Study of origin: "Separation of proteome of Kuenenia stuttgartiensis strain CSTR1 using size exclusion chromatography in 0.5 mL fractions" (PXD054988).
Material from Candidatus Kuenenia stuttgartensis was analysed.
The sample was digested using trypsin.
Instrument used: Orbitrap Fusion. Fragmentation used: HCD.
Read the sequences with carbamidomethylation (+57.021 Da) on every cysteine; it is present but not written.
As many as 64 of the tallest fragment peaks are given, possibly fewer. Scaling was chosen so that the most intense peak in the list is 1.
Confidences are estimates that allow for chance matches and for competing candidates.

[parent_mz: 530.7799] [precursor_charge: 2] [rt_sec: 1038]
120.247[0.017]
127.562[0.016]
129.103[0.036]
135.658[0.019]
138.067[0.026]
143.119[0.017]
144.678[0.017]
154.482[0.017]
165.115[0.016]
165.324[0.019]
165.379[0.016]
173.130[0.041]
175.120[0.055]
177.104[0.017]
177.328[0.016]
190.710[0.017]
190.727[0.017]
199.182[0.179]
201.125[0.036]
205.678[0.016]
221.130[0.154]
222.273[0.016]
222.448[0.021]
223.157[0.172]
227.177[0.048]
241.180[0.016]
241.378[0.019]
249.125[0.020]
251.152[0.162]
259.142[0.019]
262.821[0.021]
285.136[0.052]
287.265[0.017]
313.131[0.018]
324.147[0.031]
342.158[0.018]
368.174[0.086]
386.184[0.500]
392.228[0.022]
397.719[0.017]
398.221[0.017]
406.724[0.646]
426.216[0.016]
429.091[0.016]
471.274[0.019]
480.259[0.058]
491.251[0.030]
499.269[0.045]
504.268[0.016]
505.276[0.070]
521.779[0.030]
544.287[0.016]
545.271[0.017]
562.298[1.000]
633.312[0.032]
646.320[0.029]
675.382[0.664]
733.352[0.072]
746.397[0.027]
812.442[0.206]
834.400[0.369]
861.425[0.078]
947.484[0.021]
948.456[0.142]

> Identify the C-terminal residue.
R, that is, arginine.

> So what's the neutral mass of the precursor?
1059.545 Da, where the mass equals 2 times (m/z − 1.00728).

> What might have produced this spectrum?
TFHIGGTATR
Confidence: 99%
Other candidates: none

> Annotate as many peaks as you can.
562.298 [y6]; 675.382 [y7]; 406.724 [y8²⁺]; 386.184 [b3]; 812.442 [y8]; 223.157 [int. HI-CO]; 251.152 [int. HI]; 221.130 [a2]; 368.174 [b3-H2O]; 505.276 [y5]; 480.259 [y9²⁺]; 175.120 [y1]; 285.136 [int. FH]; 499.269 [b4]; 521.779 [p-H2O²⁺]; 249.125 [b2]; 471.274 [a4]; 259.142 [y2-NH3]; 398.221 [int. FHI]; 397.719 [y8-H2O²⁺]; 545.271 [y6-NH3]; 544.287 [y6-H2O]
Looks chimeric with: ISDIEVEEK (2+, m/z 531.27): 201.125 [b2]; 504.268 [y4]; 633.312 [y5]; 746.397 [y6]; 861.425 [y7]; 948.456 [y8]